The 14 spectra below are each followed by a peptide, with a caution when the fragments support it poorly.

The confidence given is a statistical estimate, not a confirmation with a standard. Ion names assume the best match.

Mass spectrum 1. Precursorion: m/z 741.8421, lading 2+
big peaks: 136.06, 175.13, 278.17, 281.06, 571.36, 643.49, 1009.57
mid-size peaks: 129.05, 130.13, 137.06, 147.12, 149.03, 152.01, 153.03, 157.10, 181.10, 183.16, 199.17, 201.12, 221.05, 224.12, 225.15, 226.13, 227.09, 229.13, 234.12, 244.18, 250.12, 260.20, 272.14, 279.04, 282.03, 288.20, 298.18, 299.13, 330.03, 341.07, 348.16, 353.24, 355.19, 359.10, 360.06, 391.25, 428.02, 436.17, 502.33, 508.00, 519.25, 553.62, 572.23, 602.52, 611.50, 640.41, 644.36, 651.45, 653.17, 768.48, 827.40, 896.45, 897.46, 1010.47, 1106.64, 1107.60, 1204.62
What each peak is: 157.10 (y1-H2O+), 175.13 (y1+), 181.10 (b2-H3PO4+), 278.17 (b3-H3PO4+), 279.04 (b2+), 288.20 (y2+), 348.16 (a3+), 391.25 (b4-H3PO4+), 519.25 (b5-H3PO4+), 571.36 (y5+), 572.23 (y5+ M+1), 640.41 (y6-H3PO4+), 651.45 (y11++), 768.48 (y7-H3PO4+), 896.45 (y8-H3PO4+), 897.46 (y8-H3PO4+ M+1), 1009.57 (y9-H3PO4+), 1010.47 (y9-H3PO4+ M+1), 1106.64 (y10-H3PO4+), 1107.60 (y9+), 1204.62 (y10+)
Possible sequences:
  T(+79.97)PPLQQS(+79.97)PSVIR (0.95)

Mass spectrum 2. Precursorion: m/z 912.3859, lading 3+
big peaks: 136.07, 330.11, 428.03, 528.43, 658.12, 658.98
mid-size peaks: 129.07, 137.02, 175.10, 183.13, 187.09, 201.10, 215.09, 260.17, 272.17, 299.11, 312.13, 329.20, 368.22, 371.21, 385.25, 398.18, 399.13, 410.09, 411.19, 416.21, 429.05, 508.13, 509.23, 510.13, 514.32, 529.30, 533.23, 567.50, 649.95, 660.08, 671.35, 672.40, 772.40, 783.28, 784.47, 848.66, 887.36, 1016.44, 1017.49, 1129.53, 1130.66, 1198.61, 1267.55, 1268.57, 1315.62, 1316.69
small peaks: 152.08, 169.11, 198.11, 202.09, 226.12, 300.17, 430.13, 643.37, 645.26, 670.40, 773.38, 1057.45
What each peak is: 175.10 (y1+), 187.09 (a2+), 215.09 (b2+), 312.13 (b3-NH3+), 329.20 (b3+), 368.22 (y3-NH3+), 385.25 (y3+), 398.18 (b4-H2O+), 416.21 (b4+), 514.32 (y4+), 643.37 (y5+), 671.35 (b13-H3PO4++), 772.40 (y6+), 773.38 (y6+ M+1), 887.36 (y7+), 1016.44 (y8+), 1017.49 (y8+ M+1), 1057.45 (b10+), 1129.53 (y9+), 1130.66 (y9+ M+1), 1198.61 (y10-H3PO4+)
Possible sequences:
  VDNSVEAEVNS(+79.97)KSS(+79.97)LEDEEEPIR (0.60)
  VDNSVEAEVNSKS(+79.97)S(+79.97)LEDEEEPIR (0.25)
  VDNSVEAEVNS(+79.97)KS(+79.97)SLEDEEEPIR (0.15)
The fragments leave the site open.

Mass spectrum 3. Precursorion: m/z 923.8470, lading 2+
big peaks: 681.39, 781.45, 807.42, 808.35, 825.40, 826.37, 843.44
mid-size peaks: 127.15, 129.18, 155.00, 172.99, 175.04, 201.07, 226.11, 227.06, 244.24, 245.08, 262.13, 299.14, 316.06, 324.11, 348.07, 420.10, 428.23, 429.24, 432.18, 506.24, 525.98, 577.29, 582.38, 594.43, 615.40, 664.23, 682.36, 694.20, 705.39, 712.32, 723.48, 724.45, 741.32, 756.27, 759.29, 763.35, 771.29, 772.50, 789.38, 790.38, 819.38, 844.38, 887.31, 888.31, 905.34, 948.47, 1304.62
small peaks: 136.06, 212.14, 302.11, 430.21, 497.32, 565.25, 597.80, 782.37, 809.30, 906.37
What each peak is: none made
Possible sequences: unknown

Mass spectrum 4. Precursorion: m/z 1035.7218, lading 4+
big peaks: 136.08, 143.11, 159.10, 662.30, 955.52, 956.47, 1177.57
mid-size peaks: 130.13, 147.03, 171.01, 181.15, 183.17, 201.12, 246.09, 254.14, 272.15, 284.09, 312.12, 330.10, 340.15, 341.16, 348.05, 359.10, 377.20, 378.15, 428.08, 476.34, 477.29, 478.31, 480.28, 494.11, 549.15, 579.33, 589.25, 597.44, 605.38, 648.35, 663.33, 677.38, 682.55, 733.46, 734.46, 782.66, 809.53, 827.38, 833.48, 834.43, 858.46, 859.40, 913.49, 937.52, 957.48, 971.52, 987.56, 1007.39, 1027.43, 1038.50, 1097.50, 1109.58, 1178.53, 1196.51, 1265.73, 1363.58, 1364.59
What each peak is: none made
Possible sequences: no reliable match

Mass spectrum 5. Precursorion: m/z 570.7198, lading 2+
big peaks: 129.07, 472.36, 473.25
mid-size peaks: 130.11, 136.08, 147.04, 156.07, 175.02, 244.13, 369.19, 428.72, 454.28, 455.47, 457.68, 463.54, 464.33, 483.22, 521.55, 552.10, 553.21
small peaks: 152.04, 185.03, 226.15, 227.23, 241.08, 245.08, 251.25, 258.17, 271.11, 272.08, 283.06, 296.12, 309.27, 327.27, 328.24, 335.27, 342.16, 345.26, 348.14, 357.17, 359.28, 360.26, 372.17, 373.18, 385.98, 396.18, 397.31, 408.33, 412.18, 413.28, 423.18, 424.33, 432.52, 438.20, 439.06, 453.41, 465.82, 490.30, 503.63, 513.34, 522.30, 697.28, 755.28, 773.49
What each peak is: 175.02 (y1+), 241.08 (b4-H2O+), 272.08 (y2+), 369.19 (y3+), 438.20 (y4-H3PO4+), 472.36 (b7-H2O+), 490.30 (b7+), 553.21 (y5-H3PO4+), 697.28 (y7-H3PO4+)
Possible sequences:
  GGSGSGSDS(+79.97)PPR (0.90)

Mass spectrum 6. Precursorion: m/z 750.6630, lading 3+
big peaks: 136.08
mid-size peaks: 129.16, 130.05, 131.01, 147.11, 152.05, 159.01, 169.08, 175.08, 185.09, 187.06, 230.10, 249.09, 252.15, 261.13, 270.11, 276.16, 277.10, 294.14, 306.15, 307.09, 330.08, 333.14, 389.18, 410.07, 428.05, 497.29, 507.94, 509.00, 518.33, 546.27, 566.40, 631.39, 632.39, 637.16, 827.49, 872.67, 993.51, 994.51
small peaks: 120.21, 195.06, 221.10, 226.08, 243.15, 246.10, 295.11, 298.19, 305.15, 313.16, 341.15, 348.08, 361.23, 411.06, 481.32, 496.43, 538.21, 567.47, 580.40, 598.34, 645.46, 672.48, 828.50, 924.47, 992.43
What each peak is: 120.21 (F immonium), 129.16 (y1-H2O+), 147.11 (y1+), 159.01 (b2+), 276.16 (y2+), 306.15 (b3+), 333.14 (y3+), 389.18 (b4-H3PO4+), 518.33 (y5+), 631.39 (y6+), 827.49 (y8+), 828.50 (y8+ M+1), 993.51 (y10-H3PO4+), 994.51 (y9+)
Possible sequences:
  SAFT(+79.97)PATATGSSPS(+79.97)PVLGQGEK (0.50)
  SAFTPATATGSS(+79.97)PS(+79.97)PVLGQGEK (0.40)
The fragments leave the site open.

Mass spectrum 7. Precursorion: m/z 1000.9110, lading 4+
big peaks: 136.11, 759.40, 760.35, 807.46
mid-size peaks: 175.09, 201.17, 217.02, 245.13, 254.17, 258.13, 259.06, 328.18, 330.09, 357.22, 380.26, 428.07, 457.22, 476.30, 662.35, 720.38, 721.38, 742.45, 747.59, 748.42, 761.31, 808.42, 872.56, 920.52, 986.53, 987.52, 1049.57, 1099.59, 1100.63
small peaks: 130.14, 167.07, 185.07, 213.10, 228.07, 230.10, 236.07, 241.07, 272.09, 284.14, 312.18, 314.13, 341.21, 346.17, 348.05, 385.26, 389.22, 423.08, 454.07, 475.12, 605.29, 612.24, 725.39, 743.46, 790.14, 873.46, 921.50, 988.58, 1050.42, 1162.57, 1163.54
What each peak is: none made
Possible sequences: none found

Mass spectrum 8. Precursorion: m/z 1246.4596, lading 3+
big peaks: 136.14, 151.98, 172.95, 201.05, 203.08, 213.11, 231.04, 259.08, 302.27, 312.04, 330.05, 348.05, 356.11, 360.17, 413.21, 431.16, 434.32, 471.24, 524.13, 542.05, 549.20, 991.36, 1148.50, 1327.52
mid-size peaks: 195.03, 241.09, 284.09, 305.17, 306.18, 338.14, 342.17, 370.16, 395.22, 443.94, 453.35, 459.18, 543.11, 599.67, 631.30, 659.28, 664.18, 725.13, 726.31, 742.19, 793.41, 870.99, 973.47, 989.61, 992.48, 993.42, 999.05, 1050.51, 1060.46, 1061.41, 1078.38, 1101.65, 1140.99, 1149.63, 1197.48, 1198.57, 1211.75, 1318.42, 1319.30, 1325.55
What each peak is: none made
Possible sequences: unidentified

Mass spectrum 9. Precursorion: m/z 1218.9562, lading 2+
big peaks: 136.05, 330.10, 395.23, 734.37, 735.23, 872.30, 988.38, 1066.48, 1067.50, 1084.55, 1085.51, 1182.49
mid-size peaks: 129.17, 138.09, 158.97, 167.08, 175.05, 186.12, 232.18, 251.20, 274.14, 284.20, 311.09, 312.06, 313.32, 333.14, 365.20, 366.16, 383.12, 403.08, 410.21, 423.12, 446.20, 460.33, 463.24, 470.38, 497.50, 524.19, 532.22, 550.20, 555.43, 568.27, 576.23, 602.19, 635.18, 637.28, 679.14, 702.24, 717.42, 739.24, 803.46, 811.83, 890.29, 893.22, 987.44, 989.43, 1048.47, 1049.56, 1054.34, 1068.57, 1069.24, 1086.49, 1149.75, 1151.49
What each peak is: 136.05 (Y immonium), 158.97 (W immonium), 175.05 (y1+), 232.18 (a3+), 395.23 (a4+), 423.12 (b4+), 446.20 (y4-NH3+), 463.24 (y4+), 532.22 (y5-H2O+), 550.20 (y5+), 637.28 (y6+), 734.37 (y7+), 735.23 (y7+ M+1), 803.46 (y8-H3PO4+), 987.44 (y10-H3PO4+), 988.38 (y9+), 989.43 (y9+ M+1), 1084.55 (y11-H3PO4+), 1182.49 (y11+)
Possible sequences:
  GSDYSWSYQT(+79.97)PPSS(+79.97)PSSSNSR (0.55)
  GSDYSWS(+79.97)YQTPPSS(+79.97)PSSSNSR (0.15)
  GSDYS(+79.97)WSYQTPPSS(+79.97)PSSSNSR (0.15)
  other (0.15)
The fragments leave the site open.

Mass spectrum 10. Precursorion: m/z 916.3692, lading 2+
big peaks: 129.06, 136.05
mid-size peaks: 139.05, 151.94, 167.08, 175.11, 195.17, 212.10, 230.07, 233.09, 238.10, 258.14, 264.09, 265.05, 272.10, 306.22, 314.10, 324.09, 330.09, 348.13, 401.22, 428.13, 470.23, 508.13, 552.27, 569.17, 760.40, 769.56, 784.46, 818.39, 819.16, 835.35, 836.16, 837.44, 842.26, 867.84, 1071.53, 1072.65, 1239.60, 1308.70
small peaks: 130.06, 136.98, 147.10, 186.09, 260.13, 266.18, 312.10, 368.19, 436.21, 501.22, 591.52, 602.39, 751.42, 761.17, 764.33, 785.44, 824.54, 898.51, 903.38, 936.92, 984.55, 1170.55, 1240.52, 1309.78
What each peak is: 175.11 (y1+), 212.10 (b2-H2O+), 230.07 (b2+), 401.22 (y3+), 470.23 (y4-H3PO4+), 569.17 (y5-H3PO4+), 784.46 (y7-H3PO4+), 785.44 (y7-H3PO4+ M+1), 837.44 (b7+), 984.55 (y9-H3PO4+), 1071.53 (y10-H3PO4+), 1072.65 (y10-H3PO4+ M+1), 1170.55 (y11-H3PO4+)
Possible sequences:
  KTS(+79.97)S(+79.97)VSSISQVS(+79.97)PER (0.70)
  KT(+79.97)SS(+79.97)VSSISQVS(+79.97)PER (0.10)
  KT(+79.97)S(+79.97)SVSSISQVS(+79.97)PER (0.10)
The fragments leave the site open.

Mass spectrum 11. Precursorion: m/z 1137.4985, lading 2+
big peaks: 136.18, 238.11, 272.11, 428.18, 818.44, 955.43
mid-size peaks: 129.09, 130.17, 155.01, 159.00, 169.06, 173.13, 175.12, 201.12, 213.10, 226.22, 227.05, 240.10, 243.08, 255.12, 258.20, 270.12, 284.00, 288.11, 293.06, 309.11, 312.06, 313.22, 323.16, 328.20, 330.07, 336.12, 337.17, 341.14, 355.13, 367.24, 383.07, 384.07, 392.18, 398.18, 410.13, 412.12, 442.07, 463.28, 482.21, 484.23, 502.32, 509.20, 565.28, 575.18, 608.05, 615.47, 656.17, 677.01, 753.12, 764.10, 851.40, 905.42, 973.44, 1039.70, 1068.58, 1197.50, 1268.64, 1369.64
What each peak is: 136.18 (Y immonium), 173.13 (a2+), 175.12 (y1+), 201.12 (b2+), 255.12 (y2-NH3+), 270.12 (b3-H3PO4+), 272.11 (y2+), 341.14 (y3-H3PO4+), 367.24 (b4-H3PO4+), 398.18 (y4-H3PO4+), 509.20 (b6-H3PO4+), 753.12 (y6+), 818.44 (y7-H3PO4+), 905.42 (y16++ or y17-H3PO4++), 955.43 (y8-H3PO4+), 1068.58 (y9-H3PO4+), 1197.50 (y10-H3PO4+), 1268.64 (y11-H3PO4+), 1369.64 (y12-H3PO4+)
Possible sequences:
  SLS(+79.97)PAATVTAELHYEQGS(+79.97)PR (0.50)
  SLSPAAT(+79.97)VTAELHYEQGS(+79.97)PR (0.35)
  SLSPAATVT(+79.97)AELHYEQGS(+79.97)PR (0.05)
The fragments leave the site open.

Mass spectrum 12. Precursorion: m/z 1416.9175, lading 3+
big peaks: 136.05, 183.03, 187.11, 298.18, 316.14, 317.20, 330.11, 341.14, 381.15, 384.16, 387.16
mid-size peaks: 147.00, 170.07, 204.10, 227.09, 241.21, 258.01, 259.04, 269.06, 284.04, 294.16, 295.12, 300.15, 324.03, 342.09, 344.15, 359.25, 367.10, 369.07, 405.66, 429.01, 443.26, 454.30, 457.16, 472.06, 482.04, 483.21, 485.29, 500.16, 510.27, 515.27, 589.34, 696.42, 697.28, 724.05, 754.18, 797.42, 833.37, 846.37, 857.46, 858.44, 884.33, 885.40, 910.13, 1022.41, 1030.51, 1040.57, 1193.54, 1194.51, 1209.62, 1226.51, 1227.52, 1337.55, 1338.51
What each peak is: none made
Possible sequences: no confident match

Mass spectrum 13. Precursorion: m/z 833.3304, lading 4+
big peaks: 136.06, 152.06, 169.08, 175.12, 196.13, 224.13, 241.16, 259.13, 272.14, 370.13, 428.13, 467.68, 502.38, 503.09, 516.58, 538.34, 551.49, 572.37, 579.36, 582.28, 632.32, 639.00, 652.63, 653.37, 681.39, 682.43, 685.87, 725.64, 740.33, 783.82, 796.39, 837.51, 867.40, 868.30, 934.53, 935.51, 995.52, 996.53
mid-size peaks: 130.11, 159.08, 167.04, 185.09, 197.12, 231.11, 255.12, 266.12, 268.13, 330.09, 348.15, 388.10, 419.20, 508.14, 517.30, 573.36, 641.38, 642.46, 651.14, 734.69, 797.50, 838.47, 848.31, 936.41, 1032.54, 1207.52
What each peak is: none made
Possible sequences: no confident match

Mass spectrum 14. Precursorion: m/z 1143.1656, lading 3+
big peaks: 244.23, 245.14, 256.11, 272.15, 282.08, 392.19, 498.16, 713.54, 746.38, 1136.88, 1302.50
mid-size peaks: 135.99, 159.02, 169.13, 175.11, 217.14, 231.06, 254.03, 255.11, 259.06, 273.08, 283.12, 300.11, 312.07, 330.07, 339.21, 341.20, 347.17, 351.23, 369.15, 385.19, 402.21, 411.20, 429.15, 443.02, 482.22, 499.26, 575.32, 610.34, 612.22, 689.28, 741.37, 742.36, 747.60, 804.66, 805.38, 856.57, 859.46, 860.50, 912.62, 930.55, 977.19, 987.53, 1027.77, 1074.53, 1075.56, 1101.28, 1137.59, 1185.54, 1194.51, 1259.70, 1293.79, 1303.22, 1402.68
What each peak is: 175.11 (y1+), 255.11 (y2-NH3+), 272.15 (y2+), 300.11 (b3-H3PO4+), 429.15 (b4-H3PO4+), 575.32 (y5+), 713.54 (y12++), 804.66 (y14-H3PO4++), 912.62 (y16-H3PO4++ or y8-H2O+), 930.55 (y8+), 977.19 (y17-H3PO4++), 1027.77 (y18-H3PO4++), 1101.28 (y19-H3PO4++ or a10+), 1136.88 (y20-H3PO4++), 1302.50 (y23-H3PO4++)
Possible sequences:
  ST(+79.97)EESLSEDAFTESELS(+79.97)PIREELLSSEPR (0.35)
  S(+79.97)TEESLSEDAFTESELS(+79.97)PIREELLSSEPR (0.35)
  STEES(+79.97)LSEDAFTESELS(+79.97)PIREELLSSEPR (0.20)
The fragments leave the site open.

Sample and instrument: The biological source of the sample is Mus musculus. Instrument = Orbitrap Fusion Lumos. Fragment m/z values are accurate only to about 0.5.